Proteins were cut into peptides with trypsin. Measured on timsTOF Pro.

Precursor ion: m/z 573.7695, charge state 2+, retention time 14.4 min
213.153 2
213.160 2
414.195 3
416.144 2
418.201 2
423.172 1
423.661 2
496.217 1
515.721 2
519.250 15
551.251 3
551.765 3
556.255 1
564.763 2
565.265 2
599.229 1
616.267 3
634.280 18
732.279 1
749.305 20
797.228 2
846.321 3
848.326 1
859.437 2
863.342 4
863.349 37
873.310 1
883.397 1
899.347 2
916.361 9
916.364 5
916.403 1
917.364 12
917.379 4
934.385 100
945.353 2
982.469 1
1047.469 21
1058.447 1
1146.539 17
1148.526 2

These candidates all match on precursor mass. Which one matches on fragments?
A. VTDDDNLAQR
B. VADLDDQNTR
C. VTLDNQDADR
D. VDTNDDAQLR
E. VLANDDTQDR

The answer is E, VLANDDTQDR. b and y ions matched: 1 for A, 1 for B, 1 for C, 1 for D and 8 for E.

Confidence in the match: 99%
Assignments:
- y8, 934.385
- y7, 863.349
- y9, 1047.469
- y6, 749.305
- y5, 634.280
- precursor, 1146.539
- y4, 519.250
- y8-NH3, 917.364
- y8-H2O, 916.364
- y7-NH3, 846.321
- y5-H2O, 616.267
- internal LAND, 414.195
- precursor-NH3^2, 565.265
- y3, 418.201
- y9-NH3^2, 515.721
- internal ANDD, 416.144
- y7-NH3^2, 423.661
- b2, 213.160
- precursor-H2O^2, 564.763
- y6-NH3, 732.279
- y7-H2O^2, 423.172